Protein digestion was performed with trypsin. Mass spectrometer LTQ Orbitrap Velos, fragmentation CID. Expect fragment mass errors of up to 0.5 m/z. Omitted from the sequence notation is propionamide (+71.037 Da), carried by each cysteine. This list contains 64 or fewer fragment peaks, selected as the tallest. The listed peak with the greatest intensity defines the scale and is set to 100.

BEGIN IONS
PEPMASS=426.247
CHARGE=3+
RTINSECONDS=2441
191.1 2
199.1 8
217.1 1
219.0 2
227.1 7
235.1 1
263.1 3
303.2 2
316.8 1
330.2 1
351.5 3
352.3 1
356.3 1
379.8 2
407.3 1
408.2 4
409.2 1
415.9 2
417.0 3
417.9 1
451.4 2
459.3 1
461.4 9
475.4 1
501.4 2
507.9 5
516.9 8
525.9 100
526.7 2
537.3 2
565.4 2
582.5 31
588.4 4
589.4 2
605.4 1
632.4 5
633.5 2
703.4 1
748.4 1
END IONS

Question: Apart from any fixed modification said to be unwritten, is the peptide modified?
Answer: No reportable modification.

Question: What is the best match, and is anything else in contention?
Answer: ILEYVGAIDKR
Match confidence: 99%

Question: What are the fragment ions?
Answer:
- a2, 199.1
- b2, 227.1
- y2, 303.2
- y8++, 461.4
- y9-H2O++, 516.9
- y9++, 525.9
- y10++, 582.5

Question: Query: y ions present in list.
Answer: y2, y8, y9 and y10.

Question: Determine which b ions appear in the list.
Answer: b2.